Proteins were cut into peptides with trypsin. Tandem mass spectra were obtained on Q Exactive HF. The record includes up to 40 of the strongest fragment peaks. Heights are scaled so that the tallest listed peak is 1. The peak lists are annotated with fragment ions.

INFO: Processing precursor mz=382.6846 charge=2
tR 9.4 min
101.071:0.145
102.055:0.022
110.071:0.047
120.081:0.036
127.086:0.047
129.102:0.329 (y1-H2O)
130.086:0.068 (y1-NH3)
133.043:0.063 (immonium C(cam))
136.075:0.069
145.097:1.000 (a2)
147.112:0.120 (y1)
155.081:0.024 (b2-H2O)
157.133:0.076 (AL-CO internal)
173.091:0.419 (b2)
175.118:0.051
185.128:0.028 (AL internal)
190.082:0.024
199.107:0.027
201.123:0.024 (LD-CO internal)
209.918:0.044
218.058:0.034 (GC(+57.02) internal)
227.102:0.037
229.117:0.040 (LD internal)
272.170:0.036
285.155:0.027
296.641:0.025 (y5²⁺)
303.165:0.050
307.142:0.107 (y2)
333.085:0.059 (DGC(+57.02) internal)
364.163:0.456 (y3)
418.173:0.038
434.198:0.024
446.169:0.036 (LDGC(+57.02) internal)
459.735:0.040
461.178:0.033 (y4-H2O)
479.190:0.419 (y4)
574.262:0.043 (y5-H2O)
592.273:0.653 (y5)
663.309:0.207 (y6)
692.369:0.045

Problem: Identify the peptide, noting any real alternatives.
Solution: {"TALDGC(+57.02)K": "99%"}

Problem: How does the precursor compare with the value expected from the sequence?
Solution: Using the theoretical m/z of 382.6840, one obtains an error of +1.6 ppm.

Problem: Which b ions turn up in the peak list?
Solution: b2.